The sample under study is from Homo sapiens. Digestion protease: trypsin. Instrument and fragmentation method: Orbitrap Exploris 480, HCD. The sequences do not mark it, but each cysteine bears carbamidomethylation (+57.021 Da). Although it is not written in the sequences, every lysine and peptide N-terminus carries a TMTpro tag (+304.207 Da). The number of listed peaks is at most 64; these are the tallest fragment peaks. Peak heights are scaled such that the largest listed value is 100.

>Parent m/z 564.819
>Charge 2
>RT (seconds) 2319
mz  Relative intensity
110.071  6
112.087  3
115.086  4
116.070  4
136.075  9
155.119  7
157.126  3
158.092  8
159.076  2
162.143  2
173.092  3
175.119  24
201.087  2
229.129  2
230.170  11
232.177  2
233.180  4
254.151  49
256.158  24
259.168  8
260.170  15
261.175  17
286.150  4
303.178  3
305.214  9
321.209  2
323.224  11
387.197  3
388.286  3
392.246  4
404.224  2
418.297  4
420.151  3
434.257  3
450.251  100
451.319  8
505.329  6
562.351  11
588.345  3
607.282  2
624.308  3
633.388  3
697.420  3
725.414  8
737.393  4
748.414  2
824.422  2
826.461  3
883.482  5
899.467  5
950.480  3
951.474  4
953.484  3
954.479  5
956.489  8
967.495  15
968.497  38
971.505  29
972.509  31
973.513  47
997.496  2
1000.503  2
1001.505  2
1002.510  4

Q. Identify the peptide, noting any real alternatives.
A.
- SLGYTGAR 0.99

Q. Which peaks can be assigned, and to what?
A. imm. R-NH3 (112.09); imm. Y (136.08); y1-NH3 (158.09); y1 (175.12); y2-NH3 (229.13); y3-NH3 (286.15); y3 (303.18); cleaved tag (305.21); y4-NH3 (387.20); b1 (392.25); y4 (404.22); b2 (505.33); b3 (562.35); y6-NH3 (607.28); y6 (624.31); a4 (697.42); b4 (725.41); y7 (737.39); b5 (826.46); b6 (883.48)

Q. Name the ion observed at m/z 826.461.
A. The ion b5 gives the peak at m/z 826.461; it corresponds to the first 5 residues (SLGYT), charge 1+.

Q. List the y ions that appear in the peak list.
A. y1, y3, y4, y6 and y7.